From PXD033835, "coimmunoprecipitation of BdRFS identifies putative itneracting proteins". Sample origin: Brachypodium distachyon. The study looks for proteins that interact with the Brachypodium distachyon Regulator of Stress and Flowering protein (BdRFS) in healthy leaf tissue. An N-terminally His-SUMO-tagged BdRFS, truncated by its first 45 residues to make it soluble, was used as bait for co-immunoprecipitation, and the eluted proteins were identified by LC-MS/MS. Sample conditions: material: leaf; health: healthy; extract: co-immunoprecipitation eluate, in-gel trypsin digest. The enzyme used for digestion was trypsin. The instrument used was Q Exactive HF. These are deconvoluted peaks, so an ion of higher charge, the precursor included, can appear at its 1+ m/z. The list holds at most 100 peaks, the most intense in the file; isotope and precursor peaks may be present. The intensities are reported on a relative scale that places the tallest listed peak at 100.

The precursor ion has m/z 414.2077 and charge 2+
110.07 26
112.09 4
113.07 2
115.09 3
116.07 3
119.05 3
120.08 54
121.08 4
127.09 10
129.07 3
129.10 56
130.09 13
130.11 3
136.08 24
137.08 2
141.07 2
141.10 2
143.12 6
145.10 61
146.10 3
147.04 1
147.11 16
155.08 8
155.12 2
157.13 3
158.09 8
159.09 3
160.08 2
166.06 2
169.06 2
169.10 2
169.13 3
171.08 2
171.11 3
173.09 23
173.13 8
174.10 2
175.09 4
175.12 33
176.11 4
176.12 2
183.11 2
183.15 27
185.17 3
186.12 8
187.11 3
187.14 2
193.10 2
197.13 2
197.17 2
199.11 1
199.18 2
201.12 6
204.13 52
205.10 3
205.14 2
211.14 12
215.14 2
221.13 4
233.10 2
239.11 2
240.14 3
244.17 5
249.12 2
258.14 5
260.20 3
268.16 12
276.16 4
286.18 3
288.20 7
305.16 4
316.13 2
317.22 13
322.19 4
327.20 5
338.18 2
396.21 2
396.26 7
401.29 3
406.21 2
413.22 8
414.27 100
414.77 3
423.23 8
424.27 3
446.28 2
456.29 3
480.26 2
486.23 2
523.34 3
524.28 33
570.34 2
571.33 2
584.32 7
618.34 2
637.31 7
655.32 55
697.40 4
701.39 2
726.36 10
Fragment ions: 175.12 y(1) +R, 322.19 y(2) +F, 423.23 y(3) +T, 524.28 y(4) +T, 655.32 y(5) +M, 726.36 y(6) +A, 173.09 b(2) +TA, 158.09 y(1)-NH3, 305.16 y(2)-NH3, 406.21 y(3)-NH3, 637.31 y(5)-H2O, 155.08 b(2)-H2O, 145.10 a(2), 112.09 imm R-NH3, 120.08 imm F, 121.08 imm F iso1, 146.10 a(2) iso1, 174.10 b(2) iso1, 176.12 y(1) iso1
Peptide call: TAMTTFR
Probability: 99%
Mods: none; Molecular formula: C35H58N10O11S; Precursor error: +0.1 ppm; Matched intensity: 36%; Bond coverage: 6 of 6